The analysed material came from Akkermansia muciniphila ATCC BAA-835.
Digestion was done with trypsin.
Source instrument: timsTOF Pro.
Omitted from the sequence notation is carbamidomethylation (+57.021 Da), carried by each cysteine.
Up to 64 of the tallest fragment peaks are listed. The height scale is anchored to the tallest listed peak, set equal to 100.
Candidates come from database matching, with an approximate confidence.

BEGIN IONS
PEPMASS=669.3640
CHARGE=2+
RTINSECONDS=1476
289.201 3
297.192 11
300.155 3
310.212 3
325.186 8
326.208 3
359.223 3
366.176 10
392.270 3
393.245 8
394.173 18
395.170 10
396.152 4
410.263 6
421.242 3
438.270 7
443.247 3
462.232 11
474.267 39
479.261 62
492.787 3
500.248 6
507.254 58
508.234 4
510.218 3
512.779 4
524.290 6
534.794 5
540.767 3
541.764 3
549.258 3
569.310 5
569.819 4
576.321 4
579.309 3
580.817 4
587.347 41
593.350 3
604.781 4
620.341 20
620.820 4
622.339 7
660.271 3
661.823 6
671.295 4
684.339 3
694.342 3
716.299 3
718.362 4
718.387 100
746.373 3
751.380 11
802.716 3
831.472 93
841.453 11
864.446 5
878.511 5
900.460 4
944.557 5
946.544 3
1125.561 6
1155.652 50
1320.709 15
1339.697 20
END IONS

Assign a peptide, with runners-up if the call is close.
(pyro)-QAPNIIMIGEIR [near certain]

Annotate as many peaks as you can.
718.387: y6, 831.472: y7, 479.261: a5, 507.254: b5, 1155.652: y10, 587.347: y5, 474.267: y4, 620.341: b6, 394.173: b4, 751.380: b7, 366.176: a4, 325.186: int PNI, 438.270: int PNII, 944.557: y8, 569.310: int PNIIM, 569.819: y10-17(2+), 300.155: int IGE

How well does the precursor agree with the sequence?
Theory gives m/z 669.3659; the error is then -2.9 ppm.

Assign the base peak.
The peak at m/z 718.387 is y6: the last 6 residues (MIGEIR), charge 1+.

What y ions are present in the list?
y4, y5, y6, y7, y8 and y10.

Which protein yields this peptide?
Type II secretion system protein E (Amuc_1586, B2ULL9), residues 363 to 374.